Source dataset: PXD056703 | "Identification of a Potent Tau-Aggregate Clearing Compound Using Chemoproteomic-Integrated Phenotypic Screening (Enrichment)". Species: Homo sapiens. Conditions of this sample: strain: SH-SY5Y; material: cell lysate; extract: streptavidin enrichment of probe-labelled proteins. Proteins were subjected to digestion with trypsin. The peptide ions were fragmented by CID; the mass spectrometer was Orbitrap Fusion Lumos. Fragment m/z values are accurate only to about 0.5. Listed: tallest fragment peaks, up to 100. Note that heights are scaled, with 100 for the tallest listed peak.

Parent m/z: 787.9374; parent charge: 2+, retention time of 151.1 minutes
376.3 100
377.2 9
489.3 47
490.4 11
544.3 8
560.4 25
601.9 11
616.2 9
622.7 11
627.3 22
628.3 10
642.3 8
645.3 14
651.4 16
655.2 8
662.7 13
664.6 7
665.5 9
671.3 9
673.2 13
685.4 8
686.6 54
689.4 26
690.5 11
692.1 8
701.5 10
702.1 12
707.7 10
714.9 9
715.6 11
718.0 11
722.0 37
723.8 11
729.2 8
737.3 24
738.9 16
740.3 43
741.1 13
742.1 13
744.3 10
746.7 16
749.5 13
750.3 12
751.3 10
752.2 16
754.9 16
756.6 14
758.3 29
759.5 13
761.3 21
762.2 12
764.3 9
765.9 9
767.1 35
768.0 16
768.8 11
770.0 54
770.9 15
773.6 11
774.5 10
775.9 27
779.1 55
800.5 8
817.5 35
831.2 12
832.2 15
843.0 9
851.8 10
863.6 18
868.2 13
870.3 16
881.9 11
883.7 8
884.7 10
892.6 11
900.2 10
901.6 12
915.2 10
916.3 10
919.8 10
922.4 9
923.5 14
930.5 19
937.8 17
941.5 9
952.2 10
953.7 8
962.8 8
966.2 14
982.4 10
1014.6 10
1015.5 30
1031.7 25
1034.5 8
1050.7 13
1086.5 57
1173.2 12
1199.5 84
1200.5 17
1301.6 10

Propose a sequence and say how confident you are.
* [+42.0106]-MELQTLQEALK[+229.1629] (99%)

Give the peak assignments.
376.3 y1+, 489.3 y2+, 560.4 y3+, 689.4 y4+, 817.5 y5+, 1031.7 y7+, 544.3 b4+, 645.3 b5+, 758.3 b6+, 1015.5 b8+, 1086.5 b9+, 1199.5 b10+, 800.5 y5-NH3+, 1014.6 y7-NH3+, 627.3 b5-H2O+, 740.3 b6-H2O+, 779.1 parent-H2O++, 377.2 y1+ M+1, 490.4 y2+ M+1, 628.3 b5-H2O+ M+1, 690.5 y4+ M+1, 741.1 b6-H2O+ M+1, 1200.5 b10+ M+1